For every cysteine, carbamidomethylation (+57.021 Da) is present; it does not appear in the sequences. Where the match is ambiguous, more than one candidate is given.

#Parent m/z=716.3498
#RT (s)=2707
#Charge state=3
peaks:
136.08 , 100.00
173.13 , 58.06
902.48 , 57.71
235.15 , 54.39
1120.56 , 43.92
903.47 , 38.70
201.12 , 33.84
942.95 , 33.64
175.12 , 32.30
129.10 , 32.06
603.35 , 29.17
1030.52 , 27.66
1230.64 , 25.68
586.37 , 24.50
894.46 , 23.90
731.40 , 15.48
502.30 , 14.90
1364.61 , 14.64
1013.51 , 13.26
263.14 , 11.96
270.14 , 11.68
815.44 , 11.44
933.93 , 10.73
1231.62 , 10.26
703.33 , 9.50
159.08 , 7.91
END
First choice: VYGTAYKDEPEYQTLVDR (prob. 90%)
Molecular formula: C96H143N23O33; Calculated mass: 2146.0219 Da; Precursor mass error: +2.7 ppm; Bonds covered: 7 of 17; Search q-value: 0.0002; From protein: Methylmalonyl-CoA mutase (bhbA, Q57CV1); Position in protein: 552-569; Taxon: Brucella abortus; Measured neutral mass: 2146.028 Da; Stretches of unproven order: V1-Y2, G3-E9, P10-E11, L15-D17
Marked peaks: imm. Y (136.08), int GT (159.08), y1 (175.12), a2 (235.15), b2 (263.14), y4 (502.30), y5 (603.35), y6 (731.40), y7 (894.46), y16++ (942.95), y9 (1120.56)

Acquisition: Sample from Brucella abortus. Experimental condition: strain: 104-M; material: cells. The proteins had been digested by trypsin. Instrument used: Q Exactive.